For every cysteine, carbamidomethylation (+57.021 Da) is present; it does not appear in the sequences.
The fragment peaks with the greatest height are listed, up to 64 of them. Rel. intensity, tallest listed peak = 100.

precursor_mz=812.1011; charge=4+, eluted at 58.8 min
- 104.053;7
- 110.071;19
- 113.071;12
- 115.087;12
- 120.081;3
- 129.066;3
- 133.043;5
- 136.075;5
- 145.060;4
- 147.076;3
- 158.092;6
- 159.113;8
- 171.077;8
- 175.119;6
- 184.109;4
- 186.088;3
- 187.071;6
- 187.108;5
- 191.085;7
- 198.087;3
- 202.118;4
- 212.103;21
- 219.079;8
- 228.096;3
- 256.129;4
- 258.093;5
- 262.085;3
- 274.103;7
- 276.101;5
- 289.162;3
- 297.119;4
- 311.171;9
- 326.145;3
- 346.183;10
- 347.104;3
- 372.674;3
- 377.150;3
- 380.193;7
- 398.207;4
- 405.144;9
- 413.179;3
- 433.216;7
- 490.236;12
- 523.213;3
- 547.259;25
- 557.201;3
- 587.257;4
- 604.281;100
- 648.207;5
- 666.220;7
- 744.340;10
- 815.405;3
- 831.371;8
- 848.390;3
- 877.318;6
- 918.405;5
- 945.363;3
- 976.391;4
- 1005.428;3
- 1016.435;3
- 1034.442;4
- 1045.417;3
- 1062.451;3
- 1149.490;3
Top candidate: MSGECTPN(+0.98)VSVSVSTSHTSMSGSSSRGGGSGGGR, low / MSGECTPNVSVSVSTSHTSMSGSSSRGGGSGGGR as its M+1 isotope, very low
Organism: Mus musculus
Observed mass: 3244.375 Da
Peaks accounted for (top candidate):
604.281,y8
547.259,y7
110.071,imm. H
490.236,y6
346.183,y4
405.144,b4
159.113,internal VS-CO
219.079,b2
104.053,imm. M
433.216,y5
274.103,internal SGE
191.085,a2
666.220,b6
158.092,y1-NH3
175.119,y1
187.071,internal GE
187.108,internal VS
276.101,b3
258.093,b3-H2O
133.043,imm. C(cam)
648.207,b6-H2O
145.060,internal SG
587.257,y8-NH3
377.150,a4
1005.428,b32 3+
289.162,y3
347.104,internal GEC
413.179,internal STSH
262.085,internal CT
326.145,internal TSH

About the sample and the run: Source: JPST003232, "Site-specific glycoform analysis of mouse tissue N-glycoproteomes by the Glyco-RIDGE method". The material is from Mus musculus. Tissue proteins digested, glycopeptides enriched and desialylated (sialidase), optionally fractionated on ODS; analysed on monolithic column nanoLC with LTQ Orbitrap Velos, data-dependent HCD. The sample: material: stomach. Enzymatic digestion was performed using trypsin. Analysis was carried out on LTQ Orbitrap Velos.